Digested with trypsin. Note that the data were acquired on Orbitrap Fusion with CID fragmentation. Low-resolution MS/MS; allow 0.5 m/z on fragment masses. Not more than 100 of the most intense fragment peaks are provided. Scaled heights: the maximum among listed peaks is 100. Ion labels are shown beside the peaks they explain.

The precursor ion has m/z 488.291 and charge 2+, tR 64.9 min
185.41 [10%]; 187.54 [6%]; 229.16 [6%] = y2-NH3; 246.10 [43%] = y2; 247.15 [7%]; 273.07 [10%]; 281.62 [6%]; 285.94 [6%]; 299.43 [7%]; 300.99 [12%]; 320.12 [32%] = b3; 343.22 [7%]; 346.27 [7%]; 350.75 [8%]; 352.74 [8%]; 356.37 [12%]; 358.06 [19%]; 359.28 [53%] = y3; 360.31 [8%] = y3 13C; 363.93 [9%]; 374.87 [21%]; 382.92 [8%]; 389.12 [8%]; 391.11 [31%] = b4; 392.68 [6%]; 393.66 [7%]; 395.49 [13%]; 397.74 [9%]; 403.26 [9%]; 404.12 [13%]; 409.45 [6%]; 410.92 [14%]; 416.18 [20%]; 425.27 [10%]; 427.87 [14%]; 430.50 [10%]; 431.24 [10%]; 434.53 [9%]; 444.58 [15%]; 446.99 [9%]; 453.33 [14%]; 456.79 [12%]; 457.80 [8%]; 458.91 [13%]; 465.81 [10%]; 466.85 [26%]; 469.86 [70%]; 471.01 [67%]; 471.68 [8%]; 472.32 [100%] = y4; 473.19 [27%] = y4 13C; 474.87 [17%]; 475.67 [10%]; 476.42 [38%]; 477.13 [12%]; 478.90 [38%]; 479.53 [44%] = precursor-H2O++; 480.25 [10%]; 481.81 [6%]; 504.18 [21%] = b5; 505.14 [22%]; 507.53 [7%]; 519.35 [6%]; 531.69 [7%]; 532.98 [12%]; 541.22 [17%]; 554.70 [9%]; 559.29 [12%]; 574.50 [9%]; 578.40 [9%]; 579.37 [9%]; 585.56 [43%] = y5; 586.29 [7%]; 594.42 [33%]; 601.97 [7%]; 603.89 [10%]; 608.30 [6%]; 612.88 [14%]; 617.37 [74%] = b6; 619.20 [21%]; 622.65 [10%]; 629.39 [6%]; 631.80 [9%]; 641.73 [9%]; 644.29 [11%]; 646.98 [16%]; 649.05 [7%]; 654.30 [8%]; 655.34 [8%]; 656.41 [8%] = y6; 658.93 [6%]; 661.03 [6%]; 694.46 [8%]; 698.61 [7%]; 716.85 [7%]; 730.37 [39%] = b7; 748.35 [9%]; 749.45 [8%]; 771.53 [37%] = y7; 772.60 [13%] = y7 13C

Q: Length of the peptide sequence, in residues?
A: Residues: 9.

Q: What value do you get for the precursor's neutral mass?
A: From (m/z − 1.00728) × 2 we get 974.567 Da.

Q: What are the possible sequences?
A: GFDALILAR [99%]